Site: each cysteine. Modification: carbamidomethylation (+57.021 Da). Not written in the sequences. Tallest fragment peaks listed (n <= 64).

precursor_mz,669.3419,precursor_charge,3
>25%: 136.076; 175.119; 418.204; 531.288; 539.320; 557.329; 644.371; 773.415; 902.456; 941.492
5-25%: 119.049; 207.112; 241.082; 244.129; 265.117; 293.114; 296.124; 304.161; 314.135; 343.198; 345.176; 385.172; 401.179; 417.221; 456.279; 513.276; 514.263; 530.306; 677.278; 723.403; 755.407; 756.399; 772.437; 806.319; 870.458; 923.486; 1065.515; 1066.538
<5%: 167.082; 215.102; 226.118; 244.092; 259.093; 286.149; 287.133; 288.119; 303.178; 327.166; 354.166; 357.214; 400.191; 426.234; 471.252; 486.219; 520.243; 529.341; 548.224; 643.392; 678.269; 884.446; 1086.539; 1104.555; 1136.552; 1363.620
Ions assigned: 175.119 [y1 +R] | 304.161 [y2 +Q[Deamidated]] | 418.204 [y3 +N] | 531.288 [y4 +L] | 644.371 [y5 +L] | 773.415 [y6 +E] | 902.456 [y7 +E] | 1065.515 [y8 +Y] | 1136.552 [y9 +A] | 244.129 [b2 +KD] | 343.198 [b3 +V] | 456.279 [b4 +L] | 557.329 [b5 +T] | 870.458 [b8 +PSE] | 941.492 [b9 +A] | 471.252 [b9^2+] | 1104.555 [b10 +Y] | 286.149 [y2-H2O] | 287.133 [y2-NH3] | 400.191 [y3-H2O] | 401.179 [y3-NH3] | 513.276 [y4-H2O] | 514.263 [y4-NH3] | 755.407 [y6-H2O] | 884.446 [y7-H2O] | 226.118 [b2-H2O] | 539.320 [b5-H2O] | 723.403 [b7-H2O] | 923.486 [b9-H2O] | 1086.539 [b10-H2O] | 215.102 [internal DV] | 241.082 [internal EE-H2O] | 244.092 [internal NQ[Deamidated]] | 259.093 [internal EE] | 265.117 [internal YE-CO] | 288.119 [internal SEA] | 293.114 [internal YE] | 296.124 [internal PSE-H2O] | 314.135 [internal PSE] | 385.172 [internal PSEA] | 677.278 [internal PSEAYE] | 136.076 [imm Y]
Peptide: KDVLTPSEAYEELLNQ[Deamidated]R
Assignment confidence: 90%
Other contenders: KDVLTPSEAYEELLN[Deamidated]QR (10%)
Formula: C87H140N22O32
Calculated mass: 2005.0004 Da
Mass error: +1.7 ppm
Explained intensity: 86%
Cleavages seen: 13 of 16
Taxon: Homo sapiens
Precursor neutral mass: 2005.004 Da
Order not shown by the fragments: K1-D2, P6-E8

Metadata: The sample was obtained from Homo sapiens. Cleaved with trypsin. Fragmentation was carried out by HCD.